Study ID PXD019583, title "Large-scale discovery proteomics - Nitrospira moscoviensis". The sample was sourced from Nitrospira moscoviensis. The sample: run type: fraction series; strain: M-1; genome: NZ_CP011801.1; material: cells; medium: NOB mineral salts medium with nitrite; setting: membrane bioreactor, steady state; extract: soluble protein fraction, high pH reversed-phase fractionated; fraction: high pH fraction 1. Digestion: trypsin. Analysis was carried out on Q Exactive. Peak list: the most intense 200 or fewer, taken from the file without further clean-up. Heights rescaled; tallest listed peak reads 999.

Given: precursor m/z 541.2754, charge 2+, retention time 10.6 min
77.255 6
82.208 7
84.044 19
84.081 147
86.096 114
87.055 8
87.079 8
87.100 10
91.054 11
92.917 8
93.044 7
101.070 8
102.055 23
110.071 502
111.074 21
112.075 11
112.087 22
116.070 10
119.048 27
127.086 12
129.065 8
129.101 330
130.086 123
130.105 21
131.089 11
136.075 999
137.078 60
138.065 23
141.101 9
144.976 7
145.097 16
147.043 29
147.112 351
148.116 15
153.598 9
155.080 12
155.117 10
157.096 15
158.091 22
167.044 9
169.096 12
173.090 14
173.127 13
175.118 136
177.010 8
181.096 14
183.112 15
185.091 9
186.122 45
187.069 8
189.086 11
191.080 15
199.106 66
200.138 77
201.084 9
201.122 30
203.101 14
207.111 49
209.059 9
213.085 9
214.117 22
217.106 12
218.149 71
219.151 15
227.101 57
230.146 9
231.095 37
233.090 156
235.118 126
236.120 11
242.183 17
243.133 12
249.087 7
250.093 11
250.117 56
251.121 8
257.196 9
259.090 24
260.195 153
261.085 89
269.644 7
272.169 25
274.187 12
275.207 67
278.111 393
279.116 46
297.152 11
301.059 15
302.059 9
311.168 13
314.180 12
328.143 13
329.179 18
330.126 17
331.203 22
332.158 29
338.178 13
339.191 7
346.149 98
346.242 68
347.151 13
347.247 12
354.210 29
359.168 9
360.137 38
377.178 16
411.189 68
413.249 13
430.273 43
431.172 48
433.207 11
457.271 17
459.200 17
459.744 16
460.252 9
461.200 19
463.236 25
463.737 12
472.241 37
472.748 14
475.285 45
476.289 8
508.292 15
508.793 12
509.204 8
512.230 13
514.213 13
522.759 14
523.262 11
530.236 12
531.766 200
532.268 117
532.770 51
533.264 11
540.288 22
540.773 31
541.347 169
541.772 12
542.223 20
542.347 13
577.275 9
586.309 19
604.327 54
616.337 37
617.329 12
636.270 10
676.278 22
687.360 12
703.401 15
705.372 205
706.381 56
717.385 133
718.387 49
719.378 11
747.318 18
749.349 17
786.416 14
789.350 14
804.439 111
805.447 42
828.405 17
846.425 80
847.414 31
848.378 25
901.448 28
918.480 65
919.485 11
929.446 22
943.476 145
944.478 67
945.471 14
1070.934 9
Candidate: YNVTEEAKK
Certainty: 0.99
Formula: C47H76N12O17 | Monoisotopic mass: 1080.5451 Da | Precursor error: -8.2 ppm | Intensity explained: 50% | Bonds covered: 8 of 8 | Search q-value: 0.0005 | Source protein: Uncharacterized protein (NITMOv2_3986, A0A0K2GHD6)
Annotation:
136.075,imm Y
278.111,b2
147.112,y1
129.101,y1-H2O
705.372,y6
84.081,imm K-NH3
130.086,y1-NH3
804.439,y7
261.085,b2-NH3
200.138,AK internal
346.242,y3
275.207,y2
918.480,y8
137.078,imm Y 13C
250.117,a2
706.381,y6 13C
604.327,y5
431.172,TEEA internal
279.116,b2 13C
186.122,NV-CO internal
475.285,y4
805.447,y7 13C
360.137,TEE internal
231.095,TE internal
201.122,VT internal
901.448,y8-NH3
259.090,EE internal
102.055,imm E
214.117,NV internal
130.105,y1-H2O 13C
586.309,y5-H2O
84.044,imm E-H2O
461.200,b4-NH3
329.179,EAK internal
457.271,y4-H2O
330.126,EEA internal
377.178,b3
459.744,y8++
183.112,VT-H2O internal
148.116,y1 13C
203.101,TE-CO internal
173.090,EA-CO internal
173.127,VT-CO internal
311.168,EAK-H2O internal
347.247,y3 13C
687.360,y6-H2O
919.485,y8 13C
131.089,y1-NH3 13C
359.168,b3-H2O
257.196,y2-H2O
201.084,EA internal
213.085,TE-H2O internal
476.289,y4 13C
87.055,imm N
251.121,a2 13C